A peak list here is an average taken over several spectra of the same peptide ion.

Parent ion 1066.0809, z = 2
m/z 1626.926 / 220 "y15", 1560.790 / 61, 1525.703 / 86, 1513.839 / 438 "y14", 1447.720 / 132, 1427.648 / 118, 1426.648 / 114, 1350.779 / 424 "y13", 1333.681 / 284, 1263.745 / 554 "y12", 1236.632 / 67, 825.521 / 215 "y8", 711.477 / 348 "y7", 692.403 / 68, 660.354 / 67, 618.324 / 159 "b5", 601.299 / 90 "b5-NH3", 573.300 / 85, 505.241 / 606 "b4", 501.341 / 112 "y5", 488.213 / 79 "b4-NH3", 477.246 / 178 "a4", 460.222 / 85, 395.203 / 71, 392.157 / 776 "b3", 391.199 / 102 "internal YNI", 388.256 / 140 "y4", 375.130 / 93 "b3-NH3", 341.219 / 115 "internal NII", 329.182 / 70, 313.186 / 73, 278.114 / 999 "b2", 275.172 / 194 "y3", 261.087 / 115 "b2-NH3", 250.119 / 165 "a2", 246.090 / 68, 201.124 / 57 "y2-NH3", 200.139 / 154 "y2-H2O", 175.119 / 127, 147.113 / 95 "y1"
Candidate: NYNIIYSPNNINPILLGAK (0.99)
Formula: C98H155N25O28
Share of listed intensity explained: 80%
Cleavages seen: 12 of 18
Residues the ladder does not order: N1-Y2, P8-I11, P13-I14, G17-A18

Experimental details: Sampled organism(s): Escherichia coli. Fragmentation by HCD.